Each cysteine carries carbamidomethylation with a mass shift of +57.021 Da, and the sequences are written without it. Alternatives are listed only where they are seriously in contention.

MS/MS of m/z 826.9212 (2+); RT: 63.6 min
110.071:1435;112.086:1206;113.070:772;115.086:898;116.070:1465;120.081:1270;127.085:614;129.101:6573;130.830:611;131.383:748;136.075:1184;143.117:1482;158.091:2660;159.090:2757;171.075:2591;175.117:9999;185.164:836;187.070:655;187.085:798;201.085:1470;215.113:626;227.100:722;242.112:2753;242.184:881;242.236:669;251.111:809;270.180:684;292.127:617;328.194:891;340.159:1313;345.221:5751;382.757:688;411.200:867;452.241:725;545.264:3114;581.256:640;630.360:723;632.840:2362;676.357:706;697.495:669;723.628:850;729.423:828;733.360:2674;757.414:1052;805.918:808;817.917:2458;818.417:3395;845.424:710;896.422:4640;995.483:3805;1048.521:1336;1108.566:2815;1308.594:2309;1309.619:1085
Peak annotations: 112.086: Imm-R-NH3 | 136.075: Imm-Y | 158.091: y1-NH3 | 171.075: b2-H2O | 175.117: y1 | 187.070: EG internal | 201.085: AE internal | 242.112: b3-H2O | 292.127: YGA internal | 328.194: y3-NH3 | 345.221: y3 | 545.264: b5 | 632.840: y11++ | 729.423: a7 | 733.360: y7 | 757.414: b7 | 817.917: precursor-H2O++ | 818.417: precursor-H2O++ 13C | 896.422: y8 | 995.483: y9 | 1108.566: y10
Top candidate: STAERIVYGAMEGLR
Certainty: 99%
Mods: none
Elemental formula: C70H117N21O23S
Monoisotopic mass: 1651.8352 Da
Error: -4.4 ppm
Intensity explained: 60%
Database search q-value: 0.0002
Order taken from the database: S1-E4, G9-E12, G13-L14

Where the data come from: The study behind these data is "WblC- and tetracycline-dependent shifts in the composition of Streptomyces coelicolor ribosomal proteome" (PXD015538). Species sampled: Streptomyces coelicolor A3(2). Experimental condition: strain: A3(2); material: 70S ribosome fraction; genotype: wild type; treatment: untreated. Enzymatic digestion was performed using trypsin. MS/MS on Q Exactive, fragmentation by HCD.